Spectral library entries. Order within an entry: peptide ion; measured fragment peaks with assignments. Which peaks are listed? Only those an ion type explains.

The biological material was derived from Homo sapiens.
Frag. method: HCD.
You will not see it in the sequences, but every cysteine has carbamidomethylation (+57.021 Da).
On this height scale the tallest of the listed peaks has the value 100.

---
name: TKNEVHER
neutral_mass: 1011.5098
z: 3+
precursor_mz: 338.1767
peaks:
  - {mz: 110.072, intensity: 20, assignment: "Imm-H"}
  - {mz: 175.119, intensity: 55, assignment: "y1"}
  - {mz: 216.098, intensity: 15, assignment: "internal NE-CO"}
  - {mz: 221.114, intensity: 61, assignment: "y3++"}
  - {mz: 226.082, intensity: 18, assignment: "internal NE-H2O"}
  - {mz: 230.150, intensity: 9, assignment: "b2"}
  - {mz: 237.135, intensity: 4, assignment: "internal VH"}
  - {mz: 244.093, intensity: 23, assignment: "internal NE"}
  - {mz: 267.108, intensity: 8, assignment: "internal HE"}
  - {mz: 270.648, intensity: 24, assignment: "y4++"}
  - {mz: 286.150, intensity: 4, assignment: "y2-H2O"}
  - {mz: 304.161, intensity: 50, assignment: "y2"}
  - {mz: 326.163, intensity: 22, assignment: "y5-H2O++"}
  - {mz: 332.174, intensity: 4, assignment: "parent-H2O+++"}
  - {mz: 343.161, intensity: 4, assignment: "internal NEV"}
  - {mz: 383.677, intensity: 13, assignment: "y6-NH3++"}
  - {mz: 392.190, intensity: 20, assignment: "y6++"}
  - {mz: 441.220, intensity: 100, assignment: "y3"}
  - {mz: 447.728, intensity: 8, assignment: "y7-NH3++"}
  - {mz: 456.236, intensity: 8, assignment: "y7++"}
  - {mz: 540.288, intensity: 53, assignment: "y4"}
  - {mz: 669.330, intensity: 16, assignment: "y5"}
  - {mz: 783.376, intensity: 19, assignment: "y6"}
Reliability: secure

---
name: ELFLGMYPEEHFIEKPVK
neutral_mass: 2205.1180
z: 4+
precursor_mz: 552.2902
peaks:
  - {mz: 110.072, intensity: 8, assignment: "Imm-H"}
  - {mz: 120.082, intensity: 88, assignment: "Imm-F"}
  - {mz: 129.103, intensity: 27, assignment: "y1-H2O"}
  - {mz: 130.087, intensity: 9, assignment: "y1-NH3"}
  - {mz: 136.077, intensity: 100, assignment: "Imm-Y"}
  - {mz: 147.114, intensity: 15, assignment: "y1"}
  - {mz: 169.134, intensity: 11, assignment: "internal PV-CO"}
  - {mz: 197.130, intensity: 23, assignment: "internal PV"}
  - {mz: 199.109, intensity: 8, assignment: "internal PE-CO"}
  - {mz: 215.140, intensity: 27, assignment: "a2"}
  - {mz: 227.104, intensity: 14, assignment: "internal PE"}
  - {mz: 233.166, intensity: 31, assignment: "internal LF-CO"}
  - {mz: 243.135, intensity: 9, assignment: "b2"}
  - {mz: 261.162, intensity: 12, assignment: "internal LF"}
  - {mz: 325.225, intensity: 12, assignment: "y3-H2O"}
  - {mz: 343.236, intensity: 40, assignment: "y3"}
  - {mz: 356.147, intensity: 14, assignment: "internal PEE"}
  - {mz: 372.194, intensity: 20, assignment: "b3-H2O"}
  - {mz: 451.581, intensity: 10, assignment: "y11+++"}
  - {mz: 471.332, intensity: 27, assignment: "y4"}
  - {mz: 493.207, intensity: 15, assignment: "internal PEEH"}
  - {mz: 542.301, intensity: 16, assignment: "b5-H2O"}
  - {mz: 600.376, intensity: 12, assignment: "y5"}
  - {mz: 640.276, intensity: 19, assignment: "internal PEEHF"}
  - {mz: 667.863, intensity: 8, assignment: "y11-H2O++"}
  - {mz: 676.868, intensity: 67, assignment: "y11++"}
  - {mz: 713.460, intensity: 18, assignment: "y6"}
  - {mz: 753.359, intensity: 12, assignment: "internal PEEHFI"}
  - {mz: 758.401, intensity: 14, assignment: "y12++"}
  - {mz: 860.529, intensity: 21, assignment: "y7"}
  - {mz: 997.588, intensity: 12, assignment: "y8"}
Reliability: secure

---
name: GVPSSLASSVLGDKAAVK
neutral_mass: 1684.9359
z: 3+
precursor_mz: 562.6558
peaks:
  - {mz: 129.103, intensity: 100, assignment: "a2"}
  - {mz: 130.087, intensity: 20, assignment: "y1-NH3"}
  - {mz: 147.114, intensity: 28, assignment: "y1"}
  - {mz: 157.098, intensity: 40, assignment: "b2"}
  - {mz: 167.082, intensity: 12, assignment: "internal PS-H2O"}
  - {mz: 173.129, intensity: 10, assignment: "internal SL-CO"}
  - {mz: 185.093, intensity: 23, assignment: "internal PS"}
  - {mz: 201.124, intensity: 10, assignment: "internal SL"}
  - {mz: 254.115, intensity: 26, assignment: "internal PSS-H2O"}
  - {mz: 272.126, intensity: 11, assignment: "internal PSS"}
  - {mz: 388.258, intensity: 15, assignment: "y4"}
  - {mz: 401.247, intensity: 22, assignment: "y8++"}
  - {mz: 510.626, intensity: 37, assignment: "y16+++"}
  - {mz: 510.959, intensity: 44, assignment: "y16+++ 13C"}
  - {mz: 516.354, intensity: 26, assignment: "y5"}
  - {mz: 537.814, intensity: 14, assignment: "y11++"}
  - {mz: 573.333, intensity: 29, assignment: "y12++"}
  - {mz: 673.391, intensity: 28, assignment: "y14++"}
  - {mz: 673.893, intensity: 28, assignment: "y14++ 13C"}
  - {mz: 688.403, intensity: 87, assignment: "y7"}
  - {mz: 716.907, intensity: 27, assignment: "y15++"}
  - {mz: 717.408, intensity: 36, assignment: "y15++ 13C"}
  - {mz: 801.487, intensity: 54, assignment: "y8"}
  - {mz: 987.583, intensity: 16, assignment: "y10"}
  - {mz: 1074.618, intensity: 24, assignment: "y11"}
  - {mz: 1075.622, intensity: 26, assignment: "y11 13C"}
  - {mz: 1145.652, intensity: 11, assignment: "y12"}
  - {mz: 1146.664, intensity: 13, assignment: "y12 13C"}
Reliability: secure